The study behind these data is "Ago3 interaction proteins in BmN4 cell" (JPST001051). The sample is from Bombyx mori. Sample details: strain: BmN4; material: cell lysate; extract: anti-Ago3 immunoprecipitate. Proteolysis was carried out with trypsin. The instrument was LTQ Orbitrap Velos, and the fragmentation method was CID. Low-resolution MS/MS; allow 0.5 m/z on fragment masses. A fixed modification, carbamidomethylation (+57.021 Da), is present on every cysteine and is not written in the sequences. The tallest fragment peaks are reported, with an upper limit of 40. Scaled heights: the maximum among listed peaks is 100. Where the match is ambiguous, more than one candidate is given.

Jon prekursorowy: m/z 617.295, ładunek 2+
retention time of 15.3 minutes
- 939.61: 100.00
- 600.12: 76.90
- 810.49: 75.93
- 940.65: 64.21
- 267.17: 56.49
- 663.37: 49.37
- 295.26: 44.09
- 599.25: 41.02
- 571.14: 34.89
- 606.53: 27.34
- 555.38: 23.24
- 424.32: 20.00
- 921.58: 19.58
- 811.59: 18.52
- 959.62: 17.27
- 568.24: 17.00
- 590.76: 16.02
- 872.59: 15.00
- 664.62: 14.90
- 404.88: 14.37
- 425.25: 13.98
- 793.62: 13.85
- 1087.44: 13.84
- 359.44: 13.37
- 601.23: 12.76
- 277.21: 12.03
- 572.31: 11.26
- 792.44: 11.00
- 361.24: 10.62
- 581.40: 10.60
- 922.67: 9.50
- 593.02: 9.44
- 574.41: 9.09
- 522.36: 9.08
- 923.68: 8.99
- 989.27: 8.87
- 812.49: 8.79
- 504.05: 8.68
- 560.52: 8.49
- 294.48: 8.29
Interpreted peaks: 606.53 y5, 663.37 y6 +G, 810.49 y7 +F, 939.61 y8 +E, 295.26 b2 +FF, 424.32 b3 +E, 571.14 b4 +F, 959.62 b8, 1087.44 b9 +Q, 792.44 y7-H2O, 921.58 y8-H2O, 277.21 b2-H2O, 267.17 a2, 572.31 b4 isotope, 811.59 y7 isotope, 922.67 y8-H2O isotope, 940.65 y8 isotope
Potential peptides:
#1 FFEFGTTEQK (prob. 99%)
Modifications: none; Calculated mass: 1232.5714 Da; Backbone bonds with an ion: 6 of 9; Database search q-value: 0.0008